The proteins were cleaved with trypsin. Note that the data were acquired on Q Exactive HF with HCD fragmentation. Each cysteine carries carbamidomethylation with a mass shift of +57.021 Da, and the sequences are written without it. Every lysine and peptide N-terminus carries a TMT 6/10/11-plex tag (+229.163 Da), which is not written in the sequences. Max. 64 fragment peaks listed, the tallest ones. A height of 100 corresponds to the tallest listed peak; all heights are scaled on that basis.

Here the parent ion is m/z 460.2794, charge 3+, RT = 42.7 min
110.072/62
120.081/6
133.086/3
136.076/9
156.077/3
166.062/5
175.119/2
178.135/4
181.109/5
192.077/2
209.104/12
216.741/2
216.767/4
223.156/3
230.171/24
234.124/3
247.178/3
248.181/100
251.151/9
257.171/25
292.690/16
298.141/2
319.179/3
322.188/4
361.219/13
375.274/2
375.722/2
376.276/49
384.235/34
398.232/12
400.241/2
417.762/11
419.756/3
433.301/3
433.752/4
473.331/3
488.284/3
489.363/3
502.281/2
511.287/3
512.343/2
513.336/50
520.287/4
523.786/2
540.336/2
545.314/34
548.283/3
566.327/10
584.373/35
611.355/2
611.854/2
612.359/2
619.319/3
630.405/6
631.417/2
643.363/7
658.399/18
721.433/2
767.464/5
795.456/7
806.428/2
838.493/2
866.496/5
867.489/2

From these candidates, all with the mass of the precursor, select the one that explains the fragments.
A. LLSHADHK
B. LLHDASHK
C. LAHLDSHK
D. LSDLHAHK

Result: D, LSDLHAHK. The b and y ions that match come to 6 for A, 6 for B, 6 for C and 15 for D.

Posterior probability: 95%
Interpreted peaks:
y1 376.276
y2 513.336
y2(2+) 257.171
y3 584.373
y3(2+) 292.690
y4 721.433
y4(2+) 361.219
y5(2+) 417.762
b3 545.314
b4 658.399
b5 795.456
b5(2+) 398.232
b6 866.496
b6(2+) 433.752
b7(2+) 502.281
a4 630.405
a5 767.464
internal HA-CO 181.109
internal HA 209.104
internal LH-CO 223.156
internal LH 251.151
internal LHA 322.188
imm(H) 110.072
tag ion 230.171